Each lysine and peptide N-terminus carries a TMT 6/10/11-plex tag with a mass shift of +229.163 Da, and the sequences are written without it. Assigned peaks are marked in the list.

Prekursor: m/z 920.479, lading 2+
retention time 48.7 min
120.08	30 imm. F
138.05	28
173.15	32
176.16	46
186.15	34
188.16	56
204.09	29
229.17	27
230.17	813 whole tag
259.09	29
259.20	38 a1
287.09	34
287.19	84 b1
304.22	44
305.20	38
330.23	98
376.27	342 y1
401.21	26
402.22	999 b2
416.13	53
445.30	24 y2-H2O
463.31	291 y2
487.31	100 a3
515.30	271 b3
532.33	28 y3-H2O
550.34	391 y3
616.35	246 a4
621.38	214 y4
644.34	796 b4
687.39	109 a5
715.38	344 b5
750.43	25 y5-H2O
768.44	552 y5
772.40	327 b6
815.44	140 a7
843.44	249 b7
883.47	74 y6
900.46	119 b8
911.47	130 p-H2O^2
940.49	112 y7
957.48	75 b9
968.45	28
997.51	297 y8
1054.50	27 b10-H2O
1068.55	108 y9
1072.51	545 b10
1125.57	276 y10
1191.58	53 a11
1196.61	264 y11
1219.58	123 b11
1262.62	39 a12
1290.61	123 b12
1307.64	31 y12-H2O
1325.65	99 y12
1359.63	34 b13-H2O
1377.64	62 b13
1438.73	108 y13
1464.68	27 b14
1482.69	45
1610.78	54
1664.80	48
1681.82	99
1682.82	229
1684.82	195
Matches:
1) GDLEAGAGGDFASSK (prob. 99%)
Elemental formula: C73[13C]8H128N18[15N]2O28
Intensity explained: 88%
Backbone bonds with an ion: 14 of 14
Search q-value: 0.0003
Organism: Drosophila melanogaster
Neutral mass: 1838.943 Da

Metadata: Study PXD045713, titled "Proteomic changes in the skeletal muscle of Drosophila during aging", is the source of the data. Source species: Drosophila melanogaster. Proteins were digested with trypsin. Measured on Orbitrap Fusion (HCD).